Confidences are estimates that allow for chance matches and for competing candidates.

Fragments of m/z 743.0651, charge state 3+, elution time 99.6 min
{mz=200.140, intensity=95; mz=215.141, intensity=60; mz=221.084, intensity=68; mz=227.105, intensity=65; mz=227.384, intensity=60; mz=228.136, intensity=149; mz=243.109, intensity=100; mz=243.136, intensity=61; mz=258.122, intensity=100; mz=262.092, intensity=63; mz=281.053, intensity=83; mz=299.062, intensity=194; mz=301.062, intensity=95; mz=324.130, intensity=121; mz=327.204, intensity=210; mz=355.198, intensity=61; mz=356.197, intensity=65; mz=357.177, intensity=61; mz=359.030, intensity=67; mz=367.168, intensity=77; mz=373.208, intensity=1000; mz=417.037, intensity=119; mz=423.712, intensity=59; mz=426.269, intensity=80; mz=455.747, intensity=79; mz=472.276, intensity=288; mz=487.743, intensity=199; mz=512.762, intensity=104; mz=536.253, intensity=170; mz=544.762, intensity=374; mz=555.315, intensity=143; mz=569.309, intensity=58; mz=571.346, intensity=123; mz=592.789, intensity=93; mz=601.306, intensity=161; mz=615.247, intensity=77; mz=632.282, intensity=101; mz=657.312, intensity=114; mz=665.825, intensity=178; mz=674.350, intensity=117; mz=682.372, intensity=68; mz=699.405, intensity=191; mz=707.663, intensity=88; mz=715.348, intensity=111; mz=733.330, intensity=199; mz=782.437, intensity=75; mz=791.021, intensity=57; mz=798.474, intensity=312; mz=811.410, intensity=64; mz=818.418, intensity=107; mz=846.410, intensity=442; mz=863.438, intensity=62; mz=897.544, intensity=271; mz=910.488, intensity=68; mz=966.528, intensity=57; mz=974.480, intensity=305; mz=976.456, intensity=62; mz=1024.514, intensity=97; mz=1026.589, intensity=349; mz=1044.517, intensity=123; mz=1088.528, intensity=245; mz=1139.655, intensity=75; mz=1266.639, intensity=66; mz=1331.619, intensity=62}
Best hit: M[+15.9949]GGDRVTIQNLEVVQVVPEK
Probability correct: 0.99
Runners-up: none close
Mods: oxidation on M1 | Calculated monoisotopic mass: 2226.1678 Da | Mass error: +2.5 ppm | Taxon: Streptococcus pneumoniae
Fragment ions: int(NL-CO) (200.140) | int(TI) (215.141) | int(PE) (227.105) | int(NL) (228.136) | int(QN) (243.109) | int(LE) (243.136) | int(VVQ) (327.204) | y3-H2O (355.198) | int(NLE) (357.177) | b7++ (367.168) | y3 (373.208) | b8++ (423.712) | int(VVQV) (426.269) | y4 (472.276) | b9++ (487.743) | b10-NH3++ (536.253) | b10++ (544.762) | y5 (571.346) | b11-NH3++ (592.789) | b11++ (601.306) | b6 (632.282) | b12-NH3++ (657.312) | b12++ (665.825) | y6-NH3 (682.372) | y6 (699.405) | b7 (733.330) | y7 (798.474) | a8 (818.418) | b8 (846.410) | y8 (897.544) | b9 (974.480) | b10-CH4SO (1024.514) | y9 (1026.589) | b10 (1088.528) | y10 (1139.655) | b12-CH4SO (1266.639)

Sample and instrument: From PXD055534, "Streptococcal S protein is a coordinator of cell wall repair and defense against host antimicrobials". The material is from Streptococcus pneumoniae D39. Conditions of this sample: strain: D39; material: cell lysate; medium: C+Y medium; time: exponential phase (OD600 0.2); extract: GFP-Trap pull-down. The sample was digested using trypsin. MS instrument: Orbitrap Exploris 480.